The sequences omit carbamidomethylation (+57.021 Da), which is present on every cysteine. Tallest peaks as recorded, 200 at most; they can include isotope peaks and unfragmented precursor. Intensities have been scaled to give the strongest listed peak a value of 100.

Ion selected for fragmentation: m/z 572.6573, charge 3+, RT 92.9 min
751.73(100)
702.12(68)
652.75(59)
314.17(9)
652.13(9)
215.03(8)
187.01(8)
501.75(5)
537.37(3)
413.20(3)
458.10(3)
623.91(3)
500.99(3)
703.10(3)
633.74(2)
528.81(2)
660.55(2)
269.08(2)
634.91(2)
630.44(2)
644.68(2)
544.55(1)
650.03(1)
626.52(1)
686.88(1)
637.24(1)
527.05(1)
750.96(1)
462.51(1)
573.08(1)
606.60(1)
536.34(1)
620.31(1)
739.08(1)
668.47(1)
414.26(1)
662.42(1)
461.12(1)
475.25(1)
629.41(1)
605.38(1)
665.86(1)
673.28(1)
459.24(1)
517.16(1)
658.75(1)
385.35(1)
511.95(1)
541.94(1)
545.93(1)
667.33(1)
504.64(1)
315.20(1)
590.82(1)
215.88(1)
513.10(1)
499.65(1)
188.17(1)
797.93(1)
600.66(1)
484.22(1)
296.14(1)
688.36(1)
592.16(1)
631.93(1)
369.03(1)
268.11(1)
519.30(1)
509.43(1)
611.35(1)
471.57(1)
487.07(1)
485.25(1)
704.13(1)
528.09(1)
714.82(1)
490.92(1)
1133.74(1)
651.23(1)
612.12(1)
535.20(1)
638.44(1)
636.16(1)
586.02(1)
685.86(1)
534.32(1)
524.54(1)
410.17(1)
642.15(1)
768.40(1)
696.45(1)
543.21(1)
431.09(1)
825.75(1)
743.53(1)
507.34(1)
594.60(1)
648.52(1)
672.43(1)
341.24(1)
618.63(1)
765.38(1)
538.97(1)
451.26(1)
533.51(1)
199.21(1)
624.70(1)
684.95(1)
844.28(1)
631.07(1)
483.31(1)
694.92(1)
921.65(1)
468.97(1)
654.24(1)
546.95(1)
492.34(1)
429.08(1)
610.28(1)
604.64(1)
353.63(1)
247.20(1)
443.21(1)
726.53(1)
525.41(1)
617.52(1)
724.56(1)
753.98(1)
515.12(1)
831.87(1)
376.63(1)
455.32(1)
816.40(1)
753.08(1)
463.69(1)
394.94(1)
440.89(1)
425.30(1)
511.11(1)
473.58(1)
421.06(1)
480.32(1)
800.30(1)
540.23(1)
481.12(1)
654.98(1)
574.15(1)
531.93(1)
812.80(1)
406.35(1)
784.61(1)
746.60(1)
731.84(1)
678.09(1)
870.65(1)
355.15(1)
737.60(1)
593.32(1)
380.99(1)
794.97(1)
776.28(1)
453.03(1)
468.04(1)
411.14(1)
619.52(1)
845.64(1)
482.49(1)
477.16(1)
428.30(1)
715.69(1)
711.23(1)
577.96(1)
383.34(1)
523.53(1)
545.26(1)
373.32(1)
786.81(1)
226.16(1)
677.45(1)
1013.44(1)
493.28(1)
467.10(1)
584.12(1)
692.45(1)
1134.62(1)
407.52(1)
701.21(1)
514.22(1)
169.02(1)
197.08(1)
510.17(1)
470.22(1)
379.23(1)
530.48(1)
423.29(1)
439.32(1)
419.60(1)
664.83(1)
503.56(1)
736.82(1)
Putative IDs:
1. DVVVGLPDGLYEKIAK (confidence 90%)
Mods: none; Matched intensity: 65%; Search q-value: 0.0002; Source protein: Damage-control phosphatase SPAC806.04c (SPAC806.04c, Q9UT55); Protein positions: 403-418; Organism: Schizosaccharomyces pombe; Precursor neutral mass: 1714.950 Da
Matched peaks: 623.91 y11²⁺; 652.75 y12²⁺ +G; 702.12 y13²⁺ +V; 751.73 y14²⁺ +V; 215.03 b2 +DV; 314.17 b3 +V; 413.20 b4 +V; 187.01 a2; 414.26 b4 iso1

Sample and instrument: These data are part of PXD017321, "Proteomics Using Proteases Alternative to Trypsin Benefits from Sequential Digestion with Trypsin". The sample material stems from Schizosaccharomyces pombe OY26. Sample details: strain: oy26; material: whole cell lysate; extract: in-gel digest with AspN. The peptides come from proteins digested with Asp-N. These are CID spectra acquired on LTQ Orbitrap Elite. The fragment scans are low resolution (about ±0.5 m/z).